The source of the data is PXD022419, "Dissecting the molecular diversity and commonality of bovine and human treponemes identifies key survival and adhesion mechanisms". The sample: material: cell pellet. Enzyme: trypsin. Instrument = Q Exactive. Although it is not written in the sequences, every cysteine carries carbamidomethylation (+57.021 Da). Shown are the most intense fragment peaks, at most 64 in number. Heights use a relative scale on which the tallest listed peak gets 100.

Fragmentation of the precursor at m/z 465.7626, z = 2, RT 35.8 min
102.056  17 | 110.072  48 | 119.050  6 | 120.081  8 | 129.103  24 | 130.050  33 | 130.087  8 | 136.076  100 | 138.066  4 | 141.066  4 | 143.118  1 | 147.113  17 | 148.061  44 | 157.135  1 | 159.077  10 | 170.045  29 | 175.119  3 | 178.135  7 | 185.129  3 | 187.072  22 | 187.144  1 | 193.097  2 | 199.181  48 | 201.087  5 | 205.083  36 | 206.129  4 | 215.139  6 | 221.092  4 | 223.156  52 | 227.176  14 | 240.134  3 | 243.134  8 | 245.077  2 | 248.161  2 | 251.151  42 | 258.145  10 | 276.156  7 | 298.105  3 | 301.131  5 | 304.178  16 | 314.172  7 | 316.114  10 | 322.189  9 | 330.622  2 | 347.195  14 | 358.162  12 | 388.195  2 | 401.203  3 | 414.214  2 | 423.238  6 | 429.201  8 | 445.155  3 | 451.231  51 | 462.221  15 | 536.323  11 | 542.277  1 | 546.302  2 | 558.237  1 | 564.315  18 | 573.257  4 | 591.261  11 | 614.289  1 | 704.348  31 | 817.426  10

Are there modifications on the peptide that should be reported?
Negative.

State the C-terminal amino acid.
K, that is, lysine.

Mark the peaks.
199.181 a2; 704.348 y6; 129.103 y1-H2O; 147.113 y1; 102.056 imm E; 462.221 y4; 227.176 b2; 347.195 y3; 358.162 internal LED; 591.261 y5; 817.426 y7; 258.145 y2-H2O; 316.114 internal EDA; 130.087 y1-NH3; 429.201 internal LEDA; 276.156 y2; 573.257 y5-H2O; 445.155 internal EDAE; 298.105 internal EDA-H2O

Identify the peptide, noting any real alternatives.
ILLEDAEK (99%)

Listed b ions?
b2.

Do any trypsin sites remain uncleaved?
None were missed.